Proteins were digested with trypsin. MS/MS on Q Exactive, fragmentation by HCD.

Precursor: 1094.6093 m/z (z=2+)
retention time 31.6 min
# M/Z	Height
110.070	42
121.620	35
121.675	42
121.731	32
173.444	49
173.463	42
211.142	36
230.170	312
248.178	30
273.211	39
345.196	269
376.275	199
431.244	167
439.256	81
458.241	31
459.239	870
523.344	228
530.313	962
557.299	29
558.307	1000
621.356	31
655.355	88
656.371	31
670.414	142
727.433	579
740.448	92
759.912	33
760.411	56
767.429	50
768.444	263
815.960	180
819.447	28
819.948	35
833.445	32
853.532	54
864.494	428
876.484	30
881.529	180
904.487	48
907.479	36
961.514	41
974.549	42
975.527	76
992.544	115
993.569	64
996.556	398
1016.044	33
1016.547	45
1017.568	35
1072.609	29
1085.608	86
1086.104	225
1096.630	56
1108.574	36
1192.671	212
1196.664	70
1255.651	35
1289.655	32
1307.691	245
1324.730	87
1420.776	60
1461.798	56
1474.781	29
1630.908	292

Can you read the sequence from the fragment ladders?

With a charge of 2+, the precursor at m/z 1094.6093 amounts to 2187.204 Da as a neutral molecule.

Take water plus a proton (19.018) as the start and read the y series from the C-terminus:
y1 376.275: +357.257 = K(+229.16)
y2 523.344: +147.069 = F
y3 670.414: +147.070 = F
y4 727.433: +57.019 = G
y5 864.494: +137.061 = H
y6 992.544: +128.050 = Q
y8 1192.671: +200.127 = a gap (could be L/I + S, or T + V, in either order)
y9 1307.691: +115.020 = D
y10 1420.776: +113.085 = L/I
y12 1630.908: +210.132 = a gap (could be L/I + P, in either order)
The last y ion falls 557.30 short of MH+, which corresponds to a gap that this step does not resolve

Here is the b series, read from the N-terminus and starting from a proton (1.007):
b1 345.196: +344.189 = D with the terminal +229.16
b2 459.239: +114.043 = N
b3 558.307: +99.068 = V
b4 655.355: +97.048 = P
b5 768.444: +113.089 = L/I
b6 881.529: +113.085 = L/I
b7 996.556: +115.027 = D
b9 1196.664: +200.108 = a gap (could be L/I + S, or T + V, in either order)
b10 1324.730: +128.066 = Q
b11 1461.798: +137.068 = H

Result: [TMT6plex]-DNVPLLD<200.108>QHGFFK[TMT6plex], incomplete where a mass is shown. Any L could be I.

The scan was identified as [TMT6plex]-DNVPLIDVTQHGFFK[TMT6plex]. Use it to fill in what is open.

The gap of 200.108 is VT, calculated 200.116.
The peptide's calculated mass is 2187.209 Da.

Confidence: high, 99%
Ions assigned: 110.070 -> H immonium, 211.142 -> int(PL), 230.170 -> intact tag, 345.196 -> b1, 376.275 -> y1, 431.244 -> a2, 439.256 -> int(PLID), 459.239 -> b2, 523.344 -> y2, 530.313 -> a3, 558.307 -> b3, 655.355 -> b4, 670.414 -> y3, 727.433 -> y4, 740.448 -> a5, 759.912 -> b12²⁺, 760.411 -> b12²⁺ iso1, 767.429 -> y11²⁺, 768.444 -> b5, 815.960 -> y12²⁺, 833.445 -> b13²⁺, 853.532 -> a6, 864.494 -> y5, 881.529 -> b6, 975.527 -> y6-NH3, 992.544 -> y6, 996.556 -> b7, 1085.608 -> prec-H2O²⁺, 1086.104 -> prec-NH3²⁺, 1192.671 -> y8, 1196.664 -> b9, 1307.691 -> y9, 1324.730 -> b10, 1420.776 -> y10, 1461.798 -> b11, 1630.908 -> y12